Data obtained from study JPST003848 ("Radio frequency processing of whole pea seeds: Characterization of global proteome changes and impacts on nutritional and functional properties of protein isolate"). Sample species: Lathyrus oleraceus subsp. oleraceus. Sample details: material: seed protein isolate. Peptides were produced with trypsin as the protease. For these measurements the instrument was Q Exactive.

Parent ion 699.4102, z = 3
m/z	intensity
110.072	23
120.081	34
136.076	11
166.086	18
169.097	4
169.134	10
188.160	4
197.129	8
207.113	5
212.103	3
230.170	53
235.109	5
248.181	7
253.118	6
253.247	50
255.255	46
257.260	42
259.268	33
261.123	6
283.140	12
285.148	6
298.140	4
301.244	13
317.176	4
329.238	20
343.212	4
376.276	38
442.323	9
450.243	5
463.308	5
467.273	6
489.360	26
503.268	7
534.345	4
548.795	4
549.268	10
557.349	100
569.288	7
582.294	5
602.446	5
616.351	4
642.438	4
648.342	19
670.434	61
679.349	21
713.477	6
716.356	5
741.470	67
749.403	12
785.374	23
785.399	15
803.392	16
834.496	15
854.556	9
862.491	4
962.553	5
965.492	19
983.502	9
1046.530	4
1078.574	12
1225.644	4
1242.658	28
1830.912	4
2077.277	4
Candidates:
* (+229.16)-VLDLAIPVNRPGQLQSF, 50%
* (+229.16)-VLDLAIPVNRPGQIQSF, 50%
Mass alone cannot separate the I and L versions.
Neutral mass: 2095.209 Da
Matched peaks under the best match: 120.081 = imm. F; 166.086 = y1; 230.170 = whole tag; 235.109 = y2-18; 253.118 = y2; 283.140 = internal PGQ; 301.244 = a1; 329.238 = b1; 442.323 = b2; 467.273 = internal PVNR; 557.349 = b3; 642.438 = a4; 670.434 = b4; 713.477 = a5; 741.470 = b5; 854.556 = b6; 1046.530 = y9; 1242.658 = y11